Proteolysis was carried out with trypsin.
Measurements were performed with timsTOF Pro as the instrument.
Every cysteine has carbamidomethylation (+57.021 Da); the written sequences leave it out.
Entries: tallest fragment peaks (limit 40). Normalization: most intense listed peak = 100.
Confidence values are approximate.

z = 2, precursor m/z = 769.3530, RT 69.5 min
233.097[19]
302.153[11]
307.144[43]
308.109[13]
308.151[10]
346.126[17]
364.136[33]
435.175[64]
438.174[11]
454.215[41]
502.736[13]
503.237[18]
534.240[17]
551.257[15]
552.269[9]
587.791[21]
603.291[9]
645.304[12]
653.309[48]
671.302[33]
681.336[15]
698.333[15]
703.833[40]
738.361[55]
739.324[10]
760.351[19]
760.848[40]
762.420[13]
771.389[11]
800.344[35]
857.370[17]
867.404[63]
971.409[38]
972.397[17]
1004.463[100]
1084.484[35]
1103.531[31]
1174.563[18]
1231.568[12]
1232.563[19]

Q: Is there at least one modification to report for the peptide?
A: Modifications to report: none.

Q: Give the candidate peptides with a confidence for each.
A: {"MTMAVHEGNIFCK": "99%"}

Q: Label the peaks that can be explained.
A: 307.14 y2, 454.22 y3, 681.34 y5, 738.36 y6, 867.40 y7, 1004.46 y8, 502.74 y8++, 1103.53 y9, 552.27 y9++, 1174.56 y10, 587.79 y10++, 653.31 y11++, 703.83 y12++, 233.10 b2, 364.14 b3, 435.18 b4, 534.24 b5, 671.30 b6, 800.34 b7, 857.37 b8, 971.41 b9, 1084.48 b10, 1231.57 b11, 346.13 b3-H2O, 760.35 p-H2O++, 302.15 MAV internal, 308.11 FC internal, 438.17 HEGN internal

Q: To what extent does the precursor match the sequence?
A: Using the theoretical m/z of 769.3516, one obtains an error of +1.8 ppm.